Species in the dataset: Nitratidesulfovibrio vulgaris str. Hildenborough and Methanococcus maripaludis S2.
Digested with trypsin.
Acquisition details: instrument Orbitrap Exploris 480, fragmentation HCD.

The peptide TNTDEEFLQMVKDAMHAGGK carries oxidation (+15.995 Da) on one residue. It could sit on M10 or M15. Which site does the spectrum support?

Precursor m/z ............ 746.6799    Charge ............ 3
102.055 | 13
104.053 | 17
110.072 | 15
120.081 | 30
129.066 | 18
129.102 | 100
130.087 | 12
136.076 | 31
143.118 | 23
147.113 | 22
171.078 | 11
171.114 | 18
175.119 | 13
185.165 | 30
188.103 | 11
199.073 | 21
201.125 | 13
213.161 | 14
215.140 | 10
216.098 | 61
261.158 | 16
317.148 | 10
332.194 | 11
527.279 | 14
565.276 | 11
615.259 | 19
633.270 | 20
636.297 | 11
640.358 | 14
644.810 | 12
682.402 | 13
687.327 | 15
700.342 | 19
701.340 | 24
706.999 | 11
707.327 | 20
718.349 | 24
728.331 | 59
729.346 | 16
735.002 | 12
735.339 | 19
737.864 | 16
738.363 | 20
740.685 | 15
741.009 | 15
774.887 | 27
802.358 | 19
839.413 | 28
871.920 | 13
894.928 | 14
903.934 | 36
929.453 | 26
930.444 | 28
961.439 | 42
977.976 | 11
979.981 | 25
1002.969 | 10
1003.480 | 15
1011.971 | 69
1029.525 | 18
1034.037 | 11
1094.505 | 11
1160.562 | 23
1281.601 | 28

Site: M15. Peptide: TNTDEEFLQMVKDAM(ox)HAGGK. What is seen for y8+ at 802.358, y9+ at 930.444 and y10+ at 1029.525 fits M15 and does not fit M10.

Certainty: 99%
Peak identities:
* 102.055 = imm E
* 104.053 = imm M
* 110.072 = imm H
* 120.081 = imm F
* 129.066 = int. AG
* 129.102 = y1-H2O+
* 130.087 = y1-NH3+
* 147.113 = y1+
* 188.103 = a2+
* 199.073 = b2-NH3+
* 216.098 = b2+
* 261.158 = y3+
* 317.148 = b3+
* 332.194 = y4+
* 636.297 = y12-NH3++
* 644.810 = y12++
* 687.327 = y7+
* 740.685 = precursor-H2O+++
* 741.009 = precursor-NH3+++
* 774.887 = y14++
* 802.358 = y8+
* 839.413 = y15++
* 894.928 = y16-H2O++
* 903.934 = y16++
* 929.453 = y17-CH4SO++
* 930.444 = y9+
* 961.439 = y17++
* 1002.969 = y18-H2O++
* 1011.971 = y18++
* 1029.525 = y10+
* 1160.562 = y11+